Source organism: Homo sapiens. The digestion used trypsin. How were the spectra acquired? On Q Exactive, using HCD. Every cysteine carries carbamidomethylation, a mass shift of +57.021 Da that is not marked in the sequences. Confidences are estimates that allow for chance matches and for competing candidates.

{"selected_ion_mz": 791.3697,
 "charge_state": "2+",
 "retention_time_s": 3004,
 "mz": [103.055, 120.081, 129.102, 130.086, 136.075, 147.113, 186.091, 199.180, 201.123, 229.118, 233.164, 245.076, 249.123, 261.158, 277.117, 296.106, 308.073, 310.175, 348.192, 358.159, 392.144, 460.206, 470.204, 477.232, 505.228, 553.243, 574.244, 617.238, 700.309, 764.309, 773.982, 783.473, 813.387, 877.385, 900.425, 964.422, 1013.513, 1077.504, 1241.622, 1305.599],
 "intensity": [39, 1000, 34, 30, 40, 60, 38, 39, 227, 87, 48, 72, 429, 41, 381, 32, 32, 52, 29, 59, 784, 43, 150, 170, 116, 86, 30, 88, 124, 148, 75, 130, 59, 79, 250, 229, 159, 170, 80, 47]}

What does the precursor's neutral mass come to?
(m/z − 1.00728) × 2 = 1580.725 Da.

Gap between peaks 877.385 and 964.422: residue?
The gap amounts to 87.037; the matching residue is serine (S) at residue mass 87.032.

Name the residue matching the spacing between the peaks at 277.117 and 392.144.
The gap amounts to 115.027; the matching residue is aspartate (D) at residue mass 115.027.

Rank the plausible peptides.
FEDILSLFM(+15.99)CYK (secure)

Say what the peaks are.
120.081: immonium F | 392.144: b3 | 249.123: a2 | 277.117: b2 | 900.425: y7-CH4SO | 964.422: y7 | 201.123: LS internal | 1077.504: y8 | 477.232: a4 | 1013.513: y8-CH4SO | 470.204: y3 | 764.309: y5 | 700.309: y5-CH4SO | 505.228: b4 | 617.238: y4 | 229.118: DI internal | 553.243: y4-CH4SO | 1241.622: y10-CH4SO | 877.385: y6 | 245.076: ED internal | 147.113: y1 | 358.159: EDI internal | 310.175: y2 | 233.164: LF-CO internal | 261.158: LF internal | 136.075: immonium Y | 129.102: y1-H2O | 308.073: M(+15.99)C internal | 130.086: y1-NH3 | 348.192: SLF internal

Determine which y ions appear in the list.
y1, y2, y3, y4, y5, y6, y7 and y8.